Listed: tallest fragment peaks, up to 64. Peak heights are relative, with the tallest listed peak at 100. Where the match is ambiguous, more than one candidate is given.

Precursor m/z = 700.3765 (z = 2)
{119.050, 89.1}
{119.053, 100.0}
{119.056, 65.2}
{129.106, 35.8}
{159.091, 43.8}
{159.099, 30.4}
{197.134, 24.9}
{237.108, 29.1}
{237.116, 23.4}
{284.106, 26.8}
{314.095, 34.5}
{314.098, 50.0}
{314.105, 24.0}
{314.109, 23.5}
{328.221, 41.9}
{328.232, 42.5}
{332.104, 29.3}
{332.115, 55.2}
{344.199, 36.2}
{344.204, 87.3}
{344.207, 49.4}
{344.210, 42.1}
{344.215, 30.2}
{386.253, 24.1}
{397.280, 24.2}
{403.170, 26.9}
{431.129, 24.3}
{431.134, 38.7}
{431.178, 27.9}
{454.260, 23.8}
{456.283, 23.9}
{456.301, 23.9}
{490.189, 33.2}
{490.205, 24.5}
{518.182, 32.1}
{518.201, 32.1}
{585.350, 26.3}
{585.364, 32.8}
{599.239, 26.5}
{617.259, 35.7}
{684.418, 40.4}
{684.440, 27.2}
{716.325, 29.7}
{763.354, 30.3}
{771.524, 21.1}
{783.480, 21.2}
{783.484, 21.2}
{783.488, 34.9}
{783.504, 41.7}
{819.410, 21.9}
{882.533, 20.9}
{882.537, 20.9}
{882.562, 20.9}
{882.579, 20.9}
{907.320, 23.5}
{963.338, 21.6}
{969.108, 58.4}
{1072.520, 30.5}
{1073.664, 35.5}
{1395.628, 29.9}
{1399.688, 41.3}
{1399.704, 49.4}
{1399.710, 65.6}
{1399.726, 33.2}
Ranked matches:
  DTDWVVVKEPVI [very high, 99%]
Chemical formula: C65H102N14O20
Theoretical neutral mass: 1398.7395 Da
Error: -0.7 ppm
Matched intensity: 21%
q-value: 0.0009
Organism: Homo sapiens
Neutral mass: 1398.738 Da
Stretches of unproven order: D1-D3, K8-E9, P10-I12
Interpreted peaks: 328.22 -> y3, 585.36 -> y5, 684.44 -> y6, 783.50 -> y7, 882.56 -> y8, 332.10 -> b3, 518.18 -> b4, 617.26 -> b5, 716.33 -> b6, 1072.52 -> b9, 314.10 -> b3-H2O, 599.24 -> b5-H2O, 490.19 -> a4, 159.09 -> imm(W)

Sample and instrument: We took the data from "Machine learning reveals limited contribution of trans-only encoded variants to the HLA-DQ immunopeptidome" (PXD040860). Biological source: Homo sapiens. Sample details: run type: fraction series; strain: IHW09084; material: HLA-homozygous B lymphoblastoid cells; medium: RPMI with 15% fetal bovine serum and sodium pyruvate; extract: HLA-DQ-bound peptides (SPVL3 antibody affinity eluate); fraction: RP-HPLC fraction 23. Note that the peptides were measured with no protease digestion. Tandem mass spectra were obtained on TripleTOF 5600.